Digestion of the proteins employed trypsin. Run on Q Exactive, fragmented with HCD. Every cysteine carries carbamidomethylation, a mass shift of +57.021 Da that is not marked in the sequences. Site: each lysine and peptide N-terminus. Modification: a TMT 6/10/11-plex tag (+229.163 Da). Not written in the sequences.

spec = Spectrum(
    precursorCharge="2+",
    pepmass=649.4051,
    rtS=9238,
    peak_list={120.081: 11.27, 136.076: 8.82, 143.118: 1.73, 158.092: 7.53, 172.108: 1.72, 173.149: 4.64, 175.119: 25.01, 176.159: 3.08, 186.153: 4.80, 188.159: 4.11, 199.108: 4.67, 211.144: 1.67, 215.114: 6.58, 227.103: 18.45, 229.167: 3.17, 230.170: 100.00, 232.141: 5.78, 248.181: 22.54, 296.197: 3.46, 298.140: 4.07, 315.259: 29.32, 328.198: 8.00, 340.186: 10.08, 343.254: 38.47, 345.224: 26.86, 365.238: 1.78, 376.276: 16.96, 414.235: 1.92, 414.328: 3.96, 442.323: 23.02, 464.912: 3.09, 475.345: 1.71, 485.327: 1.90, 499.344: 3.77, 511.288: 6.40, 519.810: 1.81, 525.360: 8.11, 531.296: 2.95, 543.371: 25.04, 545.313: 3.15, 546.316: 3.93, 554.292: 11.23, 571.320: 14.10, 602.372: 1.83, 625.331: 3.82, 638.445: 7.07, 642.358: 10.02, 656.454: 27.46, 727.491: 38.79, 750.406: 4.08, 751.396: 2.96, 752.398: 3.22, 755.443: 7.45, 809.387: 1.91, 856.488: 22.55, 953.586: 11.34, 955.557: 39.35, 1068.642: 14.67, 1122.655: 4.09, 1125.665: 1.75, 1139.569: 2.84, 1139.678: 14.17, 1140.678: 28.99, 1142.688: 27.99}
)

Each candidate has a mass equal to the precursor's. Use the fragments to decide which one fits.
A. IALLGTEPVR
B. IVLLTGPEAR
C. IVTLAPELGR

It is C, IVTLAPELGR. b and y ions matched to peaks: 3 for A, 5 for B and 14 for C.

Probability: 99%
Peaks accounted for: y1-NH3 158.092, y1 175.119, int PE-CO 199.108, y2-NH3 215.114, int PE 227.103, intact tag 230.170, y2 232.141, int APE 298.140, a1 315.259, y3-NH3 328.198, int PEL 340.186, b1 343.254, y3 345.224, a2 414.328, b2 442.323, b3-H2O 525.360, b3 543.371, y5-NH3 554.292, y5 571.320, y6-NH3 625.331, b4-H2O 638.445, y6 642.358, b4 656.454, b5 727.491, y7 755.443, y8 856.488, b7 953.586, y9 955.557